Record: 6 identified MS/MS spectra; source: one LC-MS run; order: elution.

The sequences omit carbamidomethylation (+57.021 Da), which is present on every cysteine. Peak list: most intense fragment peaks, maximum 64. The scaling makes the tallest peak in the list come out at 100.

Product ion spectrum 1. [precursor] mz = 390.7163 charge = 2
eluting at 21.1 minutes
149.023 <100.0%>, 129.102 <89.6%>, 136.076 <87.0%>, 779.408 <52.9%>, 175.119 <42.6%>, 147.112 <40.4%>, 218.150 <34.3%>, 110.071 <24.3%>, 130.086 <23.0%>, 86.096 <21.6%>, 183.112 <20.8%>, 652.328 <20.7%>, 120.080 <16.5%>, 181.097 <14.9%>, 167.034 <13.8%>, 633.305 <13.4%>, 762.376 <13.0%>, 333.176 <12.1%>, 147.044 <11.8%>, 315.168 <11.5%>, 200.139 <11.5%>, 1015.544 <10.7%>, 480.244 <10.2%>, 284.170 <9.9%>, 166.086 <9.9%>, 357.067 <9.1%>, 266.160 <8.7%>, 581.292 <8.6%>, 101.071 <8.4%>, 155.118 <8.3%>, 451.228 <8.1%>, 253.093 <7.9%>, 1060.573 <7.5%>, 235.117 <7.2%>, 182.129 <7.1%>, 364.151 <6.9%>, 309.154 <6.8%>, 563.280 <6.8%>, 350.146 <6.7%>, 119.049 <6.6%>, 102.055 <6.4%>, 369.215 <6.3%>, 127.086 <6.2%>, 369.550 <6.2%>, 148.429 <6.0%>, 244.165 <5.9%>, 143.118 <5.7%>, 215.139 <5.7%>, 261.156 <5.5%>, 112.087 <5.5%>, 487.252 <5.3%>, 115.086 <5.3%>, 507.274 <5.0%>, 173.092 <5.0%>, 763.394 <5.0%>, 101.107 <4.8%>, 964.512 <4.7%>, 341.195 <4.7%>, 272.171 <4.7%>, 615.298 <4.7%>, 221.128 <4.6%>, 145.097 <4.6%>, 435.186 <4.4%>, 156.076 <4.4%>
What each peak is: 147.112 -> y1, 218.150 -> y2, 333.176 -> y3, 480.244 -> y4, 581.292 -> y5, 652.328 -> y6, 200.139 -> b2, 563.280 -> b5, 129.102 -> y1-H2O, 130.086 -> y1-NH3, 315.168 -> y3-H2O, 182.129 -> b2-H2O, 183.112 -> b2-NH3, 101.107 -> a1, 364.151 -> int(TFD), 435.186 -> int(ATFD), 120.080 -> F immonium
Call: KATFDAK (very strong)
Precursor error: +0.4 ppm
Observed mass: 779.418 Da
Residues whose order the peaks leave open: none

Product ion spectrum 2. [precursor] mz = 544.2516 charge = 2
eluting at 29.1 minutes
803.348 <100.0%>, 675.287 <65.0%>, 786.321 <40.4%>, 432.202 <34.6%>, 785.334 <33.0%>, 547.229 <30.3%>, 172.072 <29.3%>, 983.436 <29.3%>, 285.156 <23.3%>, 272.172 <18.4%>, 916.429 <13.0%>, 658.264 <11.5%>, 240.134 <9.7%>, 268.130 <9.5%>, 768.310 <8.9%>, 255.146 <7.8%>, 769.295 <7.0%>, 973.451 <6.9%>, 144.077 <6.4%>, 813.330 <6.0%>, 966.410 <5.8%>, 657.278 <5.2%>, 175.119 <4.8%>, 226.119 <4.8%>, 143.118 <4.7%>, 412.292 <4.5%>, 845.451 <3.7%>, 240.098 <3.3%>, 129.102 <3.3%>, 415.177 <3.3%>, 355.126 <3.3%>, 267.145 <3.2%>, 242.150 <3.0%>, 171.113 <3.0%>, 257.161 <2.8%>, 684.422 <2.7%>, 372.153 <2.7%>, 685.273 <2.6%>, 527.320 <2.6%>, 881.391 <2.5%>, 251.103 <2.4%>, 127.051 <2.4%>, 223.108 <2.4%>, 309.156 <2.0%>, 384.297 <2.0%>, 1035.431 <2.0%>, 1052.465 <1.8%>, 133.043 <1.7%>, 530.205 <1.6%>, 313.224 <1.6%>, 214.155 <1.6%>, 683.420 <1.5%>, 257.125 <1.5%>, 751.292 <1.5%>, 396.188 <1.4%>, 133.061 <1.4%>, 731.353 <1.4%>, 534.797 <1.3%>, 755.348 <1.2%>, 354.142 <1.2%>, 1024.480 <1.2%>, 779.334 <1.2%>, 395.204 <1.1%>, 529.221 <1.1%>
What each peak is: 175.119 -> y1, 272.172 -> y2, 432.202 -> y3, 547.229 -> y4, 675.287 -> y5, 803.348 -> y6, 916.429 -> y7, 973.451 -> y8, 172.072 -> b2, 285.156 -> b3, 255.146 -> y2-NH3, 415.177 -> y3-NH3, 529.221 -> y4-H2O, 530.205 -> y4-NH3, 657.278 -> y5-H2O, 658.264 -> y5-NH3, 785.334 -> y6-H2O, 786.321 -> y6-NH3, 267.145 -> b3-H2O, 268.130 -> b3-NH3, 395.204 -> b4-H2O, 396.188 -> b4-NH3, 144.077 -> a2, 257.161 -> a3, 143.118 -> int(GL-CO), 171.113 -> int(GL), 214.155 -> int(LQ-CO), 242.150 -> int(LQ), 257.125 -> int(QQ), 372.153 -> int(QQD), 133.043 -> C(cam) immonium
Call: NGLQQDCPR (very strong)
Precursor error: +0.9 ppm
Observed mass: 1086.489 Da
Residues whose order the peaks leave open: none

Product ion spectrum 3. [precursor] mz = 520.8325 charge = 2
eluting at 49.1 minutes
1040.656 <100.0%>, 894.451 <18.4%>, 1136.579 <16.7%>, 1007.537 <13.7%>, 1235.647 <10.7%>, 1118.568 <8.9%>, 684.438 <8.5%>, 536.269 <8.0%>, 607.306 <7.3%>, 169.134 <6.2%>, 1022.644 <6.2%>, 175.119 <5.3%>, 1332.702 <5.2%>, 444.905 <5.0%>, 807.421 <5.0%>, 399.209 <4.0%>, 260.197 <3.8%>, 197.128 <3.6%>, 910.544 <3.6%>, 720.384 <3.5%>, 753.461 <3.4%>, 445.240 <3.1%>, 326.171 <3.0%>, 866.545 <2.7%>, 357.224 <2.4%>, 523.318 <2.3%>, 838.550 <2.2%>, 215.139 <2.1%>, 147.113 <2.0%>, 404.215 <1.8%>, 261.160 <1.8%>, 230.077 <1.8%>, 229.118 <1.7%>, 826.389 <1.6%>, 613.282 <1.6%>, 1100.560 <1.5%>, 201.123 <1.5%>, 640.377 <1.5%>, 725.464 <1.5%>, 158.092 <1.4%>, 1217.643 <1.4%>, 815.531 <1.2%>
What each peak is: 175.119 -> y1, 684.438 -> y6, 201.123 -> b2, 357.224 -> b3, 640.377 -> b6, 753.461 -> b7, 866.545 -> b8, 158.092 -> y1-NH3, 910.544 -> y8-NH3, 725.464 -> a7, 838.550 -> a8, 1040.656 -> p
Call: ISRPVSILR (strong)
Precursor error: +0.2 ppm
Observed mass: 1039.650 Da
Residues whose order the peaks leave open: I1-S2, P4-S6
Likely also present: GGDPVELSSLAHSHR/3 at m/z 521.26, with 230.077 -> b3, 399.209 -> y3, 536.269 -> y4, 607.306 -> y5, 807.421 -> y7, 894.451 -> y8, 1007.537 -> y9, 1136.579 -> y10, 1235.647 -> y11, 1332.702 -> y12

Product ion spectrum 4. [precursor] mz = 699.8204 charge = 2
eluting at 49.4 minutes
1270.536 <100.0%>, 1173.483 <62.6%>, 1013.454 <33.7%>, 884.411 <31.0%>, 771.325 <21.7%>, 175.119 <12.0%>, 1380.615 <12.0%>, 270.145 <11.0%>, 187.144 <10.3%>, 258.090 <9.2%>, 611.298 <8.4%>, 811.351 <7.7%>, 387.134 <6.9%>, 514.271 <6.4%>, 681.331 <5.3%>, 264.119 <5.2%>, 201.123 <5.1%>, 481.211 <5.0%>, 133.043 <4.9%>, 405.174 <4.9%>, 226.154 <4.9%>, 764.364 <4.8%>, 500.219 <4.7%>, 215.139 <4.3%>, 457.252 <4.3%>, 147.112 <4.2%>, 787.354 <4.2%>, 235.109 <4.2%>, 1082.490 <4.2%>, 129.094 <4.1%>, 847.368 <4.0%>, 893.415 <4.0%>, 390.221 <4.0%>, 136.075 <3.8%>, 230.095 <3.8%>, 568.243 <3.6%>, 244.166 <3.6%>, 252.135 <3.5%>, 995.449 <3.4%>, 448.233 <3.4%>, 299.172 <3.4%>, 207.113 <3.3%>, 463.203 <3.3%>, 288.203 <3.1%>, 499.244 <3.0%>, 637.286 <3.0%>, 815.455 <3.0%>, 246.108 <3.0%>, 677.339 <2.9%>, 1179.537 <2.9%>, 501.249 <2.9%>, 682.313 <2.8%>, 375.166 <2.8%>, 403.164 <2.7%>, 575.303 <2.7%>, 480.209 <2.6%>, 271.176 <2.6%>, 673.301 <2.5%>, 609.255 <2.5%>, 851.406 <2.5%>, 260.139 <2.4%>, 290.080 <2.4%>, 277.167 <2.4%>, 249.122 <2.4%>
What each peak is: 175.119 -> y1, 288.203 -> y2, 448.233 -> y3, 611.298 -> y4, 771.325 -> y5, 884.411 -> y6, 1013.454 -> y7, 1173.483 -> y8, 1270.536 -> y9, 226.154 -> b2, 271.176 -> y2-NH3, 995.449 -> y7-H2O, 230.095 -> int(PC-CO), 258.090 -> int(PC), 290.080 -> int(CE), 387.134 -> int(PCE), 403.164 -> int(CEL), 500.219 -> int(PCEL), 133.043 -> C(cam) immonium, 136.075 -> Y immonium
Call: KPCELCYCIR (very strong)
Precursor error: +0.6 ppm
Observed mass: 1397.626 Da
Residues whose order the peaks leave open: none

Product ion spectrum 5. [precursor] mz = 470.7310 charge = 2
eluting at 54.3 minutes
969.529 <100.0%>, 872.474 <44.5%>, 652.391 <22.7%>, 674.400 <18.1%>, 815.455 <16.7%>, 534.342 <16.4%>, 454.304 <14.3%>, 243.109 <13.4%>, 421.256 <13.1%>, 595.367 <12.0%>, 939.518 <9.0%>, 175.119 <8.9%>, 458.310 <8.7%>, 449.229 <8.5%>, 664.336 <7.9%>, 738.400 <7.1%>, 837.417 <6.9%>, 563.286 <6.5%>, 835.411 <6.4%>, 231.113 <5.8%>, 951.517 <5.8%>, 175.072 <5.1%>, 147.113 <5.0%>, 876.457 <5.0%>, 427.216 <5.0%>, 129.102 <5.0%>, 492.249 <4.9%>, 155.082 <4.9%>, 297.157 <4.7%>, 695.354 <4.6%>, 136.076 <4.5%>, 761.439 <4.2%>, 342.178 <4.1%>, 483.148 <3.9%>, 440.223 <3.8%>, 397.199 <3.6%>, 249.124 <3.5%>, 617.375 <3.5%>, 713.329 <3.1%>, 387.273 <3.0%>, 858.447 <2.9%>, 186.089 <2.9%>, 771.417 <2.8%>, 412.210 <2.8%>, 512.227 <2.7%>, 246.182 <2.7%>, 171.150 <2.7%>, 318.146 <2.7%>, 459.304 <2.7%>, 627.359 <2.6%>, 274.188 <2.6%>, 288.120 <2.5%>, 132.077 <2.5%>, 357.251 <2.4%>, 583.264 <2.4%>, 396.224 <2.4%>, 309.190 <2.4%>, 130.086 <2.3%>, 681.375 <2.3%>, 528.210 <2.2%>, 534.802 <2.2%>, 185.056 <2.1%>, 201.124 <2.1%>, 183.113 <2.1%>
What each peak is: 175.119 -> y1, 274.188 -> y2, 421.256 -> y3, 534.342 -> y4, 681.375 -> y5, 738.400 -> y6, 617.375 -> y5-CH4SO, 674.400 -> y6-CH4SO, 185.056 -> b2-H2O, 175.072 -> a2
Call: DSGM[Oxidation]IFVR (strong)
Precursor error: -1.0 ppm
Observed mass: 939.447 Da
Residues whose order the peaks leave open: D1-S2
Likely also present: GGQVVPGYGHAVLR/3 at m/z 470.59, with 243.109 -> b3, 342.178 -> b4, 387.273 -> y3, 458.310 -> y4, 595.367 -> y5, 652.391 -> y6, 815.455 -> y7, 872.474 -> y8, 969.529 -> y9

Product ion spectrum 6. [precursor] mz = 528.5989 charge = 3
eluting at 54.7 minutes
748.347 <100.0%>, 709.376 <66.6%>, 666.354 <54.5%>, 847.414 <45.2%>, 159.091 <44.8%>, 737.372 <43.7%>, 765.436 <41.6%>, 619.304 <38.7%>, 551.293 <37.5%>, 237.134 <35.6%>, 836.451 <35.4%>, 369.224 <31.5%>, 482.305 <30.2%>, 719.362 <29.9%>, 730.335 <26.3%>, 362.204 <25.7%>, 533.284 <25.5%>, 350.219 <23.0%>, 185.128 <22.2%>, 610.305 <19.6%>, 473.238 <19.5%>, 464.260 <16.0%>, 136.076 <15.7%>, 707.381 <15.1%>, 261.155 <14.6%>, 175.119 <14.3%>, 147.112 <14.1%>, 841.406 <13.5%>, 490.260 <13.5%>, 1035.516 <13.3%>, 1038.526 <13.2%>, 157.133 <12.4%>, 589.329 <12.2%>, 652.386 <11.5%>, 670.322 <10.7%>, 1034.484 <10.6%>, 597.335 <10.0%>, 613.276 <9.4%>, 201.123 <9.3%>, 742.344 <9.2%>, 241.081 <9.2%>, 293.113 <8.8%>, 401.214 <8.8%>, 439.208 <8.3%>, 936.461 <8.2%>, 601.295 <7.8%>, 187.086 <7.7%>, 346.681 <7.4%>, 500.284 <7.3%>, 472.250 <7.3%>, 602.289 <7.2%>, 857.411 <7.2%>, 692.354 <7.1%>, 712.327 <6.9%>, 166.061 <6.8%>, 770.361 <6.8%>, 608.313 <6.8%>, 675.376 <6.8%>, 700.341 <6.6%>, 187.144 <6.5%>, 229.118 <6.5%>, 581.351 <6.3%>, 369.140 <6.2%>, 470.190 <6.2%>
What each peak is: 147.112 -> y1, 261.155 -> y2, 362.204 -> y3, 490.260 -> y4, 619.304 -> y5, 748.347 -> y6, 847.414 -> y7, 237.134 -> b2, 350.219 -> b3, 464.260 -> b4, 551.293 -> b5, 737.372 -> b6, 472.250 -> y4-H2O, 473.238 -> y4-NH3, 601.295 -> y5-H2O, 730.335 -> y6-H2O, 533.284 -> b5-H2O, 719.362 -> b6-H2O, 709.376 -> a6, 201.123 -> int(VE-CO), 229.118 -> int(VE), 159.091 -> W immonium
Call: VHINSWVEEQTNK (very strong)
Precursor error: +0.6 ppm
Observed mass: 1582.775 Da
Residues whose order the peaks leave open: V1-H2

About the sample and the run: Sample conditions: organism: Cuerna striata; material: spermatostyles (pooled from several males); extract: SDS-PAGE gel slice, in-gel tryptic digest; fraction: gel slice 3. Protein cleavage by trypsin. The instrument in this experiment was Orbitrap Fusion Lumos.